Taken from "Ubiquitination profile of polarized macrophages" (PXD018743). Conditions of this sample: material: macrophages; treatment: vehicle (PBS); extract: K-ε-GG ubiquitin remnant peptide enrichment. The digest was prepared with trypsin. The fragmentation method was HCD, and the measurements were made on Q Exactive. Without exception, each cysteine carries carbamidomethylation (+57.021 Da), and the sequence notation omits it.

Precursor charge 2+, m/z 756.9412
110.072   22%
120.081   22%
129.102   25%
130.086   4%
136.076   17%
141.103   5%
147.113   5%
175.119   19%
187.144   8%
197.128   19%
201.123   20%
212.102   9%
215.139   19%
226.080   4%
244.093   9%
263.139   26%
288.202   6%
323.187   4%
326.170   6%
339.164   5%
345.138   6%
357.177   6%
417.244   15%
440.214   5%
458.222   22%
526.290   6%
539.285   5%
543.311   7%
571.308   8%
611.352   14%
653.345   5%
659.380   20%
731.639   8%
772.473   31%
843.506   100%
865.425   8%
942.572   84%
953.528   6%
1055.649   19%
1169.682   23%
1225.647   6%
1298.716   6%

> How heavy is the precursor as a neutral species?
By the relation M = (m/z − 1.00728) × 2, M is 1511.868 Da.

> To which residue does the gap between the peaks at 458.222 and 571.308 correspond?
Observed difference: 113.086. Matching residue: leucine or isoleucine (L/I). Residue mass: 113.084.

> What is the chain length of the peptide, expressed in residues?
12 residues in total.

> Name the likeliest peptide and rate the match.
LTENLVALK[GG]EIR [firm, 99%]

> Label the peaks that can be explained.
* 843.506 = y6+
* 942.572 = y7+
* 772.473 = y5+
* 1169.682 = y9+
* 458.222 = b4+
* 659.380 = y4+
* 197.128 = b2-H2O+
* 1055.649 = y8+
* 215.139 = b2+
* 175.119 = y1+
* 417.244 = y3+
* 244.093 = int(EN)
* 571.308 = b5+
* 187.144 = a2+
* 543.311 = a5+
* 288.202 = y2+
* 357.177 = int(ENL)
* 326.170 = b3-H2O+
* 345.138 = int(TEN)
* 440.214 = b4-H2O+
* 339.164 = int(ENL-H2O)
* 653.345 = b6-NH3+
* 226.080 = int(EN-H2O)

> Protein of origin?
Cyclin-dependent kinase 18 (Cdk18, Q04899), residues 142 to 153; it is shared, with other genes numbering 1.

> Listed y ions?
y1, y2, y3, y4, y5, y6, y7, y8 and y9.